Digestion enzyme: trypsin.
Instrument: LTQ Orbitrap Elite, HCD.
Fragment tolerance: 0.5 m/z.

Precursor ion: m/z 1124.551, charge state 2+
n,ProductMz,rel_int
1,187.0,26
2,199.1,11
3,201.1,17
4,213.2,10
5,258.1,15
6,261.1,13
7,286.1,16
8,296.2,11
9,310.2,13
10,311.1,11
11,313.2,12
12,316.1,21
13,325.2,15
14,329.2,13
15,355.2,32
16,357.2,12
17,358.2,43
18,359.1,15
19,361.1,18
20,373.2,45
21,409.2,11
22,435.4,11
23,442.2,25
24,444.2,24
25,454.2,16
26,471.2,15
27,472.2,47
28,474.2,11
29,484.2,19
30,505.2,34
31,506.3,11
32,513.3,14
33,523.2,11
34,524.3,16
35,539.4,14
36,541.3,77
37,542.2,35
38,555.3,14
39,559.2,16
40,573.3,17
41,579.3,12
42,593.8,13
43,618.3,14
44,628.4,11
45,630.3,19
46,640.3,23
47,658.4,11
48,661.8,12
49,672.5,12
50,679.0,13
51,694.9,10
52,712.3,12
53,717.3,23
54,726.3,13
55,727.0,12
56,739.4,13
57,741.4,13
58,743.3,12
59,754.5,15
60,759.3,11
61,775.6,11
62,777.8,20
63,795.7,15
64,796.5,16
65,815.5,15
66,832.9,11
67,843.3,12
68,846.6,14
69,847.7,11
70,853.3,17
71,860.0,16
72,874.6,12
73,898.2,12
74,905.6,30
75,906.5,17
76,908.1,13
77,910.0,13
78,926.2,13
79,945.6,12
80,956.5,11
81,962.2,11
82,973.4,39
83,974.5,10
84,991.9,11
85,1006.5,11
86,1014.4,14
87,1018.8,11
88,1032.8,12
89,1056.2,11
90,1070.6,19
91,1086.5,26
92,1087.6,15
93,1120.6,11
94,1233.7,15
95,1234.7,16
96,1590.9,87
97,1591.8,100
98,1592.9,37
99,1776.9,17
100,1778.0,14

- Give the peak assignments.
  261.1 is y2; 358.2 is y3; 505.2 is y4; 618.3 is y5; 717.3 is y6; 905.6 is y8; 1590.9 is y14; 1776.9 is y16; 187.0 is b2; 316.1 is b3; 373.2 is b4; 472.2 is b5; 559.2 is b6; 658.4 is b7; 355.2 is b4-H2O; 454.2 is b5-H2O; 541.3 is b6-H2O; 640.3 is b7-H2O; 444.2 is a5; 630.3 is a7; 359.1 is y3+i; 506.3 is y4+i; 542.2 is b6-H2O+i; 906.5 is y8+i; 1591.8 is y14+i; 1778.0 is y16+i

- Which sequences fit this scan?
  DAEGVSVPMDQTIGMVIFPNK
Estimated confidence: almost certain
Other contenders: none in contention

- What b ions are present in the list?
  b2, b3, b4, b5, b6 and b7.

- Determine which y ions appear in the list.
  y2, y3, y4, y5, y6, y8, y14 and y16.

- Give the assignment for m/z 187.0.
  The peak at m/z 187.0 belongs to b2, i.e. the first 2 residues (DA), charge 1+.

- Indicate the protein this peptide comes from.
  Uncharacterized protein (Ccel_3100, B8I066, Ruminiclostridium cellulolyticum), residues 169 to 189.